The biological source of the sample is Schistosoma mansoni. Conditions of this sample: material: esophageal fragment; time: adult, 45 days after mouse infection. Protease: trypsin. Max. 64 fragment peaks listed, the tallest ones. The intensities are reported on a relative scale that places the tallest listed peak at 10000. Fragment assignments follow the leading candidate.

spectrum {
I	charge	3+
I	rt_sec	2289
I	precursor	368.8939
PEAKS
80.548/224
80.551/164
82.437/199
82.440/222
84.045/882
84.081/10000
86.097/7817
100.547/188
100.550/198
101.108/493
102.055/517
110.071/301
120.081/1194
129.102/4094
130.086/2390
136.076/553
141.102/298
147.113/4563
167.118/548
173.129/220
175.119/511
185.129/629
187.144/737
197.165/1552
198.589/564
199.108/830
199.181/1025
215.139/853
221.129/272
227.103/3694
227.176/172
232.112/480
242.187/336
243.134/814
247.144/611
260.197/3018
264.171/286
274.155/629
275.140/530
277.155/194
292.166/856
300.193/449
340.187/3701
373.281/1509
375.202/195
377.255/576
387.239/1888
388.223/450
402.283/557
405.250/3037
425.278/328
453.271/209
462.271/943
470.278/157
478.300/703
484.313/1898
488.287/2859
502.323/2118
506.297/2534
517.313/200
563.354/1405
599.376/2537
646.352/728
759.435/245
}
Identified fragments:
147.113 y1
260.197 y2
373.281 y3
187.144 y3(2+)
502.323 y4
599.376 y5
300.193 y5(2+)
292.166 b2
405.250 b3
506.297 b4
129.102 y1-H2O
130.086 y1-NH3
242.187 y2-H2O
484.313 y4-H2O
274.155 b2-H2O
275.140 b2-NH3
387.239 b3-H2O
388.223 b3-NH3
488.287 b4-H2O
101.108 a1
264.171 a2
377.255 a3
478.300 a4
199.108 internal TP
199.181 internal II-CO
215.139 internal LT
227.103 internal PE
227.176 internal II
243.134 internal EI
277.155 internal YL
340.187 internal PEI
453.271 internal PEII
84.045 imm E-H2O
84.081 imm K-NH3
86.097 imm L/I
102.055 imm E
136.076 imm Y
Best hit: KYLTPEIIK (confidence 0.99)
Modified residues: none
Chemical formula: C53H89N11O14
Calculated monoisotopic mass: 1103.6590 Da
Precursor mass error: +0.7 ppm
Explained intensity: 84%
Cleavages seen: 7 of 8
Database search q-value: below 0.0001
Precursor neutral mass: 1103.660 Da